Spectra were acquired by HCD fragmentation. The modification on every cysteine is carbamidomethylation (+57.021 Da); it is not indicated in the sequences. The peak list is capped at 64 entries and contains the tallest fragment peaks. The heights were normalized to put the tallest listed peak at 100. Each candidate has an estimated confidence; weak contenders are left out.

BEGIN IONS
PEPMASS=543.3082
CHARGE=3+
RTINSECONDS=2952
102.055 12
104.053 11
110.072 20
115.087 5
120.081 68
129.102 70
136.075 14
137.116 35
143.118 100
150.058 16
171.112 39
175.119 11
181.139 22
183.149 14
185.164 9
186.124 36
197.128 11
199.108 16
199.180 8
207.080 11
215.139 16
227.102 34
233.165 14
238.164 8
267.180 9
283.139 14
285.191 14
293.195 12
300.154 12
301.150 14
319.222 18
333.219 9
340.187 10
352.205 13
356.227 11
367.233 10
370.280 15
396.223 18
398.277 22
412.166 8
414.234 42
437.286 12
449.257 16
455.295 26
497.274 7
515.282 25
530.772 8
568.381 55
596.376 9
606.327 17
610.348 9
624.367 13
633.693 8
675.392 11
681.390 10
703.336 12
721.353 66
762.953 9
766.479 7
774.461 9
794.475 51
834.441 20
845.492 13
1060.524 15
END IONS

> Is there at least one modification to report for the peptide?
Yes, it carries deamidation on N10.

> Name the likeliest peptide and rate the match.
AVGKVIPELN[Deamidated]GKLTGM
Posterior probability: 0.99

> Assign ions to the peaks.
- y(1), 150.058
- y(2), 207.080
- y(6), 606.327
- y(7), 721.353
- y(8), 834.441
- y(10), 1060.524
- y(10)^2, 530.772
- b(2), 171.112
- b(4), 356.227
- b(5), 455.295
- b(6), 568.381
- b(7)^2, 333.219
- b(8), 794.475
- y(7)-18, 703.336
- b(5)-18, 437.286
- a(2), 143.118
- a(8), 766.479
- int. VGK, 285.191
- int. N[Deamidated]GK, 301.150
- int. IPE, 340.187
- int. GKVI, 398.277
- int. LN[Deamidated]GK, 414.234
- immonium E, 102.055
- immonium M, 104.053

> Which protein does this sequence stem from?
Glyceraldehyde-3-phosphate dehydrogenase (GAPDH, P04406), residues 216 to 231.

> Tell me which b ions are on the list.
b2, b4, b5, b6, b7 and b8.

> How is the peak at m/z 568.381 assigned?
m/z 568.381 = b(6); the first 6 residues (AVGKVI), charge 1+.